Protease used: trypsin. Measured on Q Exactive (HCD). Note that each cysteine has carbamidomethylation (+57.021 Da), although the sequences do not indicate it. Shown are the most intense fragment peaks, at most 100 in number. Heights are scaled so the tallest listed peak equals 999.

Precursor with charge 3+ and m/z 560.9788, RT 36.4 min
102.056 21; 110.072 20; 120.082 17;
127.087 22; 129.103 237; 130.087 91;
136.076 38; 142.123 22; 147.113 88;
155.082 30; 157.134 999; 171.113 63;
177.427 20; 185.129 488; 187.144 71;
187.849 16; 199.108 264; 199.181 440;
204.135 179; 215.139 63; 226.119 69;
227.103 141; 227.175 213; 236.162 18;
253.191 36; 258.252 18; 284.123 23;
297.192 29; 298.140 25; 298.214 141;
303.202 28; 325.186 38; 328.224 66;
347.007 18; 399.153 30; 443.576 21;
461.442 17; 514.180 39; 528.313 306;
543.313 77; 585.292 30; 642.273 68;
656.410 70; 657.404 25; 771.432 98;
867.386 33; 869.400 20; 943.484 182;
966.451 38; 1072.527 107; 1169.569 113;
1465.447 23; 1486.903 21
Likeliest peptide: AILITPEGDDKPGAVGK 0.99
Matched intensity: 90%
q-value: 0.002
Neutral mass: 1679.915 Da
Order not shown by the fragments: A1-I2, I4-T5, G8-D9, P12-A14
Ions assigned: 102.056 is E immonium, 127.087 is int(PG-CO), 129.103 is y1-H2O, 130.087 is y1-NH3, 147.113 is y1, 155.082 is int(PG), 157.134 is a2, 171.113 is int(AV), 185.129 is b2, 187.144 is int(IT-CO), 199.108 is int(TP), 199.181 is int(IL-CO), 204.135 is y2, 215.139 is int(IT), 226.119 is int(PGA), 227.103 is int(PE), 227.175 is int(IL), 284.123 is int(PEG), 298.214 is b3, 303.202 is y3, 325.186 is int(PGAV), 328.224 is int(LIT), 399.153 is int(PEGD), 514.180 is int(PEGDD), 528.313 is y6, 585.292 is y12²⁺, 642.273 is int(PEGDDK), 656.410 is y7, 771.432 is y8, 943.484 is y10, 1072.527 is y11, 1169.569 is y12